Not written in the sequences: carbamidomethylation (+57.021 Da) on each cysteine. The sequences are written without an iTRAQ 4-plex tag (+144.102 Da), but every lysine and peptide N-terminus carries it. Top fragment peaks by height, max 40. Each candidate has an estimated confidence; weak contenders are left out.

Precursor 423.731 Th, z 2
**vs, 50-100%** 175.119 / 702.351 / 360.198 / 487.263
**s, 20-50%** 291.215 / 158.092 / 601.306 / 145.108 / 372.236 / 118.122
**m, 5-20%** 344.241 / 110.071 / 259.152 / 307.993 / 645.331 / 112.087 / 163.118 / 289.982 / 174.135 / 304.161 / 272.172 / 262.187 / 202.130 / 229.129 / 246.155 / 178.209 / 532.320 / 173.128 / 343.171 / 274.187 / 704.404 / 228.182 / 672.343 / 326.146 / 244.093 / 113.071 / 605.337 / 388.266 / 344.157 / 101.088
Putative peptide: GGLDNAR (secure)
Intensity explained: 58%
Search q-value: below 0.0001
Measured neutral mass: 845.447 Da
Ion assignments:
175.12: y1
360.20: y3
487.26: b4
158.09: y1-NH3
601.31: b5
145.11: tag ion
372.24: b3
344.24: a3
259.15: b2
645.33: y6
112.09: immonium R-NH3
174.14: a1
202.13: b1
229.13: y2-NH3
246.16: y2
343.17: y3-NH3
672.34: b6

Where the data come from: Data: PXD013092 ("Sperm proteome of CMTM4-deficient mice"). organism=Mus musculus. Recorded for this sample: material: sperm; itraq mix: Cmtm4 knockout and wild type. Protease: trypsin. MS used: Q Exactive.